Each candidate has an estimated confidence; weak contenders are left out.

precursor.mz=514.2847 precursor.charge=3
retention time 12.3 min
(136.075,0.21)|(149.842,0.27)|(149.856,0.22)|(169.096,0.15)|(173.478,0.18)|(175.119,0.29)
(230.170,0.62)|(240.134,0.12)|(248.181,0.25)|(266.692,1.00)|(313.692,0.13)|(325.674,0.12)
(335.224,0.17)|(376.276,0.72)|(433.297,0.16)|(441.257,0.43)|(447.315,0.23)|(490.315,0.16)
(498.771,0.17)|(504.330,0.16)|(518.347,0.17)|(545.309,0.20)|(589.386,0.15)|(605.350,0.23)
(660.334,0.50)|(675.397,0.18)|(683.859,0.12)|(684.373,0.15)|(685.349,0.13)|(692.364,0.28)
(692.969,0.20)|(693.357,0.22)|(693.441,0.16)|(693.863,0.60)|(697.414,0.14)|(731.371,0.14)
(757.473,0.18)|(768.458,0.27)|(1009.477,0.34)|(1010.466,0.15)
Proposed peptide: [TMT6plex]-ISDDAYDK[TMT6plex]R
Confidence in the match: 0.95
Modified residues: a TMT 6/10/11-plex tag on the N-terminus and a TMT 6/10/11-plex tag on K8
Formula: C61[13C]8H111N15[15N]2O22
Calculated mass: 1539.8299 Da
Precursor mass error: +1.6 ppm
Explained intensity: 39%
Bond coverage: 5 of 8
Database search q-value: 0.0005
Protein match: CAP-Gly domain-containing protein (CHLRE_15g636300v5, A0A2K3CWG9)
Location: 135-143
Peaks accounted for:
Y immonium 136.075
y1+ 175.119
cleaved tag 230.170
y2++ 266.692
y5++ 441.257
y6++ 498.771
b3+ 545.309
b4+ 660.334
b8++ 683.859
b5+ 731.371
b7+ 1009.477

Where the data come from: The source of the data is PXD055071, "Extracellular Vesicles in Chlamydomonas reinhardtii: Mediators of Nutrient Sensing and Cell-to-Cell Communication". Species: Chlamydomonas reinhardtii. Sample details: material: extracellular vesicles from culture medium. Digestion was done with trypsin. Instrument = Orbitrap Fusion; fragmentation = HCD.